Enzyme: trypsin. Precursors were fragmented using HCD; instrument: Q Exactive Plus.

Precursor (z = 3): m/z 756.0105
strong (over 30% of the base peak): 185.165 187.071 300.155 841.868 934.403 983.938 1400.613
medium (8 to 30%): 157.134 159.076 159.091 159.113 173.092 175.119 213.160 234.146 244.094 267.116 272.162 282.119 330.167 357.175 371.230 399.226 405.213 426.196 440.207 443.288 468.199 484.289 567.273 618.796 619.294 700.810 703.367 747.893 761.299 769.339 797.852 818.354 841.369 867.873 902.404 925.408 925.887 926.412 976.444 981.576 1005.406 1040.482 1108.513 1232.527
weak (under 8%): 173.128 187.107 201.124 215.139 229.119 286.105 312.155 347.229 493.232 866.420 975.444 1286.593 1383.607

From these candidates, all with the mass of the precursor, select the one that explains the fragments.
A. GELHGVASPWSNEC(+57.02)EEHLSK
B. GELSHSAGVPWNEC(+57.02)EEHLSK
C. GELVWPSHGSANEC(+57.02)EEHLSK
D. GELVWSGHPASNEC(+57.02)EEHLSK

It is D, GELVWSGHPASNEC(+57.02)EEHLSK. Matches (b and y ions) = 9 for A, 8 for B, 11 for C and 17 for D.

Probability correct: 0.99
Ions assigned:
159.076 → a2
159.091 → imm W
173.128 → internal-LS-CO
185.165 → internal-LV-CO
187.071 → b2
201.124 → internal-LS
213.160 → internal-LV
234.146 → y2
244.094 → internal-NE
272.162 → a3
282.119 → internal-SGH
300.155 → b3
347.229 → y3
371.230 → a4
399.226 → b4
468.199 → internal-WSGH
484.289 → y4
700.810 → y12(2+)
769.339 → y13(2+)
797.852 → y14(2+)
818.354 → b15-H2O(2+)
841.369 → y15(2+)
841.868 → y15(2+) iso1
866.420 → b8
902.404 → y7
925.408 → y16-H2O(2+)
925.887 → y16-NH3(2+)
934.403 → y16(2+)
983.938 → y17(2+)
1040.482 → y18(2+)
1232.527 → y10
1400.613 → y12